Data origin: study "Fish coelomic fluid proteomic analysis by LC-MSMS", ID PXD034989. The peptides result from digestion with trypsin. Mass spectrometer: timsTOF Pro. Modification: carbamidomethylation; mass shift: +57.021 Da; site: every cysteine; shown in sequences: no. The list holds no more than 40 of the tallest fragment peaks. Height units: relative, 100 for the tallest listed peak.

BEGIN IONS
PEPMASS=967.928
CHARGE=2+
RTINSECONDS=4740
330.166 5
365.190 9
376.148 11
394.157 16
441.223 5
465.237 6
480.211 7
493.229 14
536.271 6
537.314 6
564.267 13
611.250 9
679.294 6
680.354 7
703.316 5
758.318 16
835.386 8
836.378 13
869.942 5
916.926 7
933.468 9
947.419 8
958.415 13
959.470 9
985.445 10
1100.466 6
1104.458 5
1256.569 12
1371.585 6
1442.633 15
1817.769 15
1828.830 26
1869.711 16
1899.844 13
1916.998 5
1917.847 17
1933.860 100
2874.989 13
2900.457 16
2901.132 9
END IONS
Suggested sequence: YTEVADGVDNIFMDSMK
How sure: 99%
Modified residues: none
Calculated mass: 1933.8438 Da
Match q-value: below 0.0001
Observed mass: 1933.841 Da
Stretches of unproven order: Y1-E3, G7-V8, N10-I11, S15-K17
Fragment matches: y3+ 365.190 | y4+ 480.211 | y5+ 611.250 | y6+ 758.318 | y8+ 985.445 | y9+ 1100.466 | y11+ 1256.569 | y12+ 1371.585 | y13+ 1442.633 | b3+ 394.157 | b4+ 493.229 | b5+ 564.267 | b6+ 679.294 | b8+ 835.386 | b3-H2O+ 376.148 | a4+ 465.237 | a5+ 536.271 | internal-TEV 330.166